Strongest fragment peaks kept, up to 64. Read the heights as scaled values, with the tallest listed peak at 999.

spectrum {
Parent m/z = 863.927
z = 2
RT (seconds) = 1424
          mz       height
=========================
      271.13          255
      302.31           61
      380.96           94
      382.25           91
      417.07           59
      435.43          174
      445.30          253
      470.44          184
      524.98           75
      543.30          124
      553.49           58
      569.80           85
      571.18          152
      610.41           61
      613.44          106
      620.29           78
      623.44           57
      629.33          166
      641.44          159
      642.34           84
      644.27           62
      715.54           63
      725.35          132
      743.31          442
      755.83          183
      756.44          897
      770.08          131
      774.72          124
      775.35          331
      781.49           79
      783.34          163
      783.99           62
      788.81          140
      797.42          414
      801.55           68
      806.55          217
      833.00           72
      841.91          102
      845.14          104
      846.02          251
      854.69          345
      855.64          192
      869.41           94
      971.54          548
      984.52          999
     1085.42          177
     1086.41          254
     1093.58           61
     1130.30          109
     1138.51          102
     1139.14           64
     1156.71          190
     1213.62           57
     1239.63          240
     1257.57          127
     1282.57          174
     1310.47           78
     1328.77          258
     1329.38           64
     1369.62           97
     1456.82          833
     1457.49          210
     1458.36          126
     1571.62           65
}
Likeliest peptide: (+229.16)-QSPVDIDTATAQHD
Reliability: high, 99%
Competing matches: -
Monoisotopic mass: 1725.8372 Da
Share of listed intensity explained: 64%
Cleavages seen: 12 of 13
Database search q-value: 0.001
Cleavage: one end was not made by the enzyme
Residues the ladder does not order: P3-V4
What each peak is:
  271.13 y2
  382.25 y3-17
  445.30 b2
  470.44 y4
  571.18 y5
  613.44 a4
  623.44 b4-18
  641.44 b4
  725.35 y7-18
  743.31 y7
  756.44 b5
  797.42 b13^2
  854.69 precursor-18^2
  869.41 b6
  971.54 y9
  984.52 b7
  1085.42 b8
  1086.41 y10
  1138.51 b9-18
  1156.71 b9
  1239.63 b10-18
  1257.57 b10
  1282.57 y12
  1328.77 b11
  1369.62 y13
  1456.82 b12

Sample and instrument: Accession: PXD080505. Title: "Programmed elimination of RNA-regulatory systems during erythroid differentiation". The study covers Homo sapiens and Mus musculus. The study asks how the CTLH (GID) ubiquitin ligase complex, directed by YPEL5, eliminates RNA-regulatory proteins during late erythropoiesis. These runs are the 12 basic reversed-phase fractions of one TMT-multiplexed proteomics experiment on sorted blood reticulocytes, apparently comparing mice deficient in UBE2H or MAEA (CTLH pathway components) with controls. The sample: material: sorted blood reticulocytes; method: TMT multiplexed, SPS-MS3 with FAIMS; fraction: BPRP fraction 03. Proteins were proteolysed with trypsin. For these spectra the fragmentation method was CID. Low-resolution MS/MS; allow 0.5 m/z on fragment masses.